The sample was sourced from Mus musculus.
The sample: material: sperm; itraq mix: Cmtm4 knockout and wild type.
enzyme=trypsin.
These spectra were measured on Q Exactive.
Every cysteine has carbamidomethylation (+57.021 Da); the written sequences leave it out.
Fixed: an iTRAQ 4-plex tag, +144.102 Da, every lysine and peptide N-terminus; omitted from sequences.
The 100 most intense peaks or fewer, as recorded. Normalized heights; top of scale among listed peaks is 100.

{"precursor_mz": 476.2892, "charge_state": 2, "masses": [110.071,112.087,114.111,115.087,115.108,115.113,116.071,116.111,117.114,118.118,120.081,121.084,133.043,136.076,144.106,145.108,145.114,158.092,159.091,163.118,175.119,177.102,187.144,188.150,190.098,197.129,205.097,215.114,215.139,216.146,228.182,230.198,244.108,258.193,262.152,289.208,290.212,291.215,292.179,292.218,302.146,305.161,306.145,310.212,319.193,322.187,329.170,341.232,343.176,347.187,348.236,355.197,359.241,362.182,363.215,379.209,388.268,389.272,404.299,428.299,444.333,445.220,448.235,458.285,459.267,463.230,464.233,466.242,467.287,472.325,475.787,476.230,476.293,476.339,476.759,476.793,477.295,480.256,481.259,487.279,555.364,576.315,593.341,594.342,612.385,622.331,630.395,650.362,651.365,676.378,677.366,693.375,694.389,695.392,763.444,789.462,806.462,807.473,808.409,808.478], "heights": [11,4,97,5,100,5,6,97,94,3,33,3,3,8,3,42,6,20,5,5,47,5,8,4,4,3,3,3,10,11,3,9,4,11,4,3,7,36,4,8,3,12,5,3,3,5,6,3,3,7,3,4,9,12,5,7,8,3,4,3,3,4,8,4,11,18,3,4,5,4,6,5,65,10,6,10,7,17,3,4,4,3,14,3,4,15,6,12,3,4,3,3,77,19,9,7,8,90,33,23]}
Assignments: 175.119: y1 +R, 322.187: y2 +F, 379.209: y3 +G, 480.256: y4 +T, 593.341: y5 +I, 694.389: y6 +T, 258.193: b1 +I, 359.241: b2 +T, 472.325: b3 +I, 630.395: b5 +TG, 158.092: y1-NH3, 305.161: y2-NH3, 362.182: y3-NH3, 463.230: y4-NH3, 576.315: y5-NH3, 676.378: y6-H2O, 677.366: y6-NH3, 341.232: b2-H2O, 555.364: b4-H2O, 612.385: b5-H2O, 230.198: a1, 444.333: a3, 467.287: p-H2O(2+), 476.293: p(2+), 306.145: internal TGF, 112.087: imm R-NH3, 120.081: imm F, 145.108: cleaved tag, 114.111: reporter ion, 115.108: reporter ion, 115.113: reporter ion, 116.111: reporter ion, 117.114: reporter ion, 118.118: reporter ion 13C, 121.084: imm F 13C, 464.233: y4-NH3 13C, 476.793: p(2+) 13C, 477.295: p(2+) 13C2, 481.259: y4 13C, 594.342: y5 13C, 695.392: y6 13C
Shortlist: {"ITITGFR": "firm, 99%"}
Modified residues: only the fixed ones | Theoretical neutral mass: 950.5671 Da | Error: -3.4 ppm | Explained intensity: 64% | Bond coverage: 6 of 6 | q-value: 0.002 | Protein match: BOS complex subunit NOMO1 (Nomo1, Q6GQT9) | Location: 944-950 | Taxon: Mus musculus